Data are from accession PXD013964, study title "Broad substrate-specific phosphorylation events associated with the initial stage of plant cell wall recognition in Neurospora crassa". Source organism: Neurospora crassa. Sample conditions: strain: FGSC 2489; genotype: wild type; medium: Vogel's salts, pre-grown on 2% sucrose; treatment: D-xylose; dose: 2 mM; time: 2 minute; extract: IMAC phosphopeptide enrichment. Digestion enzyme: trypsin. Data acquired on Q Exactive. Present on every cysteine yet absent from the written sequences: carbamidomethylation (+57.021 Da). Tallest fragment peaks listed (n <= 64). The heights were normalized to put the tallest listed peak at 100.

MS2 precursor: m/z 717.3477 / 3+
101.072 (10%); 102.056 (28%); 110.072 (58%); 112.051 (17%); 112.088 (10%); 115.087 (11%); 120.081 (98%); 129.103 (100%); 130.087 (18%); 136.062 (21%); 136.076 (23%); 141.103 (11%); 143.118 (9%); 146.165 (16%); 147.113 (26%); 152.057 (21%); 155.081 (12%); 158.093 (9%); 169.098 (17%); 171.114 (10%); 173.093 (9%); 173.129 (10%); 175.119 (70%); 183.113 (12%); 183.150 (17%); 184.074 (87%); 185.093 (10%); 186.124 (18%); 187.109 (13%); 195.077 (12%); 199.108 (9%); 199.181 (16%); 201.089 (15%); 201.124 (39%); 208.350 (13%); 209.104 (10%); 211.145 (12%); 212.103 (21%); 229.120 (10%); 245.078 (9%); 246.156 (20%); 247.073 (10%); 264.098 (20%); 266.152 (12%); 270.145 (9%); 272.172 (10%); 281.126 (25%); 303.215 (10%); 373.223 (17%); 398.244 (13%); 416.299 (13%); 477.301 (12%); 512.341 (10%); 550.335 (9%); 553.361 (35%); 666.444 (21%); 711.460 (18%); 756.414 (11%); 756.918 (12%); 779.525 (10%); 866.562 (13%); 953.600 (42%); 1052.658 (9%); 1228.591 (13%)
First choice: NPS[Phospho]LM[Oxidation]GSDEAVSSLLHLKR
ID confidence: 98%
Alternatives: none close
Modifications: phosphorylation on S3 and oxidation on M5
Chemical formula: C87H149N26O33PS
Monoisotopic mass: 2149.0239 Da
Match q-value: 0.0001
From protein: VAD-2 (vad-2, V5IP15)
Position in protein: 162-180
Taxon: Neurospora crassa
Ions assigned: y1 175.119 | y2 303.215 | y3 416.299 | y4 553.361 | y5 666.444 | y6 779.525 | y7 866.562 | y8 953.600 | y8^2 477.301 | y9 1052.658 | y14^2 756.414 | b2 212.103 | y1-17 158.093 | b2-17 195.077 | b3-98 281.126 | imm. E 102.056 | imm. H 110.072 | imm. R-17 112.088 | y14^2 iso1 756.918